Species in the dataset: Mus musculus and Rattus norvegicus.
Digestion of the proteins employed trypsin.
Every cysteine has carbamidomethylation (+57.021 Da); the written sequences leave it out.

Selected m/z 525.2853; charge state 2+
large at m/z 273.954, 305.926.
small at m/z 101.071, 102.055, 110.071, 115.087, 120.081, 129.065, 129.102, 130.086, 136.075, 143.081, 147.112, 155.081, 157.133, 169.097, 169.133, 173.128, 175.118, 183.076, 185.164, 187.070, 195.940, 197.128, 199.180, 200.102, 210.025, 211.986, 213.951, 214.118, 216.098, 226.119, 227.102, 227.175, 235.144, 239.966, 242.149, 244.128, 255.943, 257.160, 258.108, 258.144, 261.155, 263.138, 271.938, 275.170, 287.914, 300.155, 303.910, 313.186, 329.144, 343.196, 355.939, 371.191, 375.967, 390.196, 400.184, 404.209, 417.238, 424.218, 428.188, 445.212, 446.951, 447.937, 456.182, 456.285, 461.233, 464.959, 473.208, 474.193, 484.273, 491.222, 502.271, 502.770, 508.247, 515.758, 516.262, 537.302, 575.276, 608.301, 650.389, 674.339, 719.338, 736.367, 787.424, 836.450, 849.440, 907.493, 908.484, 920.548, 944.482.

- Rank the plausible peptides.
  AAAGEIIYNK (firm)

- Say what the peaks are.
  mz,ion
102.06,imm E
115.09,a2
129.10,y1-18
130.09,y1-17
136.08,imm Y
143.08,b2
147.11,y1
200.10,int AAG
214.12,b3
244.13,y2-17
258.11,int AGE
261.16,y2
300.16,int GEI
329.14,int AAGE
371.19,int AGEI
400.18,b5
424.22,y3
537.30,y4
650.39,y5
836.45,y7
907.49,y8
908.48,y8 isotope

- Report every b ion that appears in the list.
  b2, b3 and b5.

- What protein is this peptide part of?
  Adhesion G protein-coupled receptor B2 (Adgrb2, Q8CGM1, Mus musculus), residues 538 to 547 (not unique: other genes encoding it, 1).

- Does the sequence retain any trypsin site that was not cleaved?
  No.